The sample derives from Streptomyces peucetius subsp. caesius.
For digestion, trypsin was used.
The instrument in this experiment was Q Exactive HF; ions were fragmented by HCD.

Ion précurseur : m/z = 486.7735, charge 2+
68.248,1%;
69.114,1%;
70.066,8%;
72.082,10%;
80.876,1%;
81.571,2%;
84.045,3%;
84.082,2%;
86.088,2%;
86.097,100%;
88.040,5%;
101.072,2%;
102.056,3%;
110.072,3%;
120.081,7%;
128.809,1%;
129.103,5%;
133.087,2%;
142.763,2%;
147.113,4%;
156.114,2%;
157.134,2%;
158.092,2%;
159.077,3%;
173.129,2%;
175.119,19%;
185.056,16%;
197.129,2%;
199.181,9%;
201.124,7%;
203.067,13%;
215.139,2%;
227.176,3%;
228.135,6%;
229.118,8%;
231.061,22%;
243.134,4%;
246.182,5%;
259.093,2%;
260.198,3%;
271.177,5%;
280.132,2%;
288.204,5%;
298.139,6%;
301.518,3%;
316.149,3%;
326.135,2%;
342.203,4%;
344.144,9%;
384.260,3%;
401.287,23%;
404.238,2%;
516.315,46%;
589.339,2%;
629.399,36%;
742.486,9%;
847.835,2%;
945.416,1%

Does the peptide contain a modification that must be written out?
No reportable modification.

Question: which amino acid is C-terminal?
That is arginine (R).

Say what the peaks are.
y1 175.119
y2 288.204
y3 401.287
y4 516.315
y5 629.399
y6 742.486
b2 231.061
b3 344.144
y1-NH3 158.092
y2-NH3 271.177
y3-NH3 384.260
b3-H2O 326.135
a1 88.040
a2 203.067
a3 316.149
int. LL-CO 199.181
int. DL-CO 201.124
int. LL 227.176
int. DL 229.118
int. DLL 342.203
L/I immonium 86.097

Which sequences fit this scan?
#1 DDLLDLIR: 99%

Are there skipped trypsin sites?
None were missed.

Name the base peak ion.
The m/z 86.097 peak is L/I immonium, meaning the immonium ion of leucine or isoleucine.

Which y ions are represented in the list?
y1, y2, y3, y4, y5 and y6.

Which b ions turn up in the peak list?
b2 and b3.